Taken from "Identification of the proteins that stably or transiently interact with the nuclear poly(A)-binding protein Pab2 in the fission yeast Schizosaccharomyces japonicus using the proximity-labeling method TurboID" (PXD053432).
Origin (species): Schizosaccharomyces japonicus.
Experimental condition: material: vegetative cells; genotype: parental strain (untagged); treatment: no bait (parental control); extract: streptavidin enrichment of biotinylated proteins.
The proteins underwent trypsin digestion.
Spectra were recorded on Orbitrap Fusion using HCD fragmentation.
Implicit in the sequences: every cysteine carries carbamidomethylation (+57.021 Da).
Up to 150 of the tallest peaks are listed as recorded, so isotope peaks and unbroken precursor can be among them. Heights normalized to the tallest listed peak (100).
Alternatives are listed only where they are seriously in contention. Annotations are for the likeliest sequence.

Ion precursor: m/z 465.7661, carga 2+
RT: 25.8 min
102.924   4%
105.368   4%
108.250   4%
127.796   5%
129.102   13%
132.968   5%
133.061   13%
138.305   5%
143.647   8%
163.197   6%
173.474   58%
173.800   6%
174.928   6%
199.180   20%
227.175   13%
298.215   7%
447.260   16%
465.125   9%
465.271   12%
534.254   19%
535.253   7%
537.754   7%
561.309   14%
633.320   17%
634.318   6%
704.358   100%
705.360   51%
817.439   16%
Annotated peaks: 199.180 is a_2 | 227.175 is b_2 | 298.215 is b_3 | 534.254 is y_4 | 535.253 is y_4 M+1 | 633.320 is y_5 | 634.318 is y_5 M+1 | 704.358 is y_6 | 705.360 is y_6 M+1 | 817.439 is y_7
Peptide candidates:
1. LLAVTEER (prob. 99%)
Elemental formula: C40H71N11O14 | Calculated mass: 929.5182 Da | Error: -0.6 ppm | Matched intensity: 56% | Taxon: Schizosaccharomyces japonicus | Neutral mass: 929.518 Da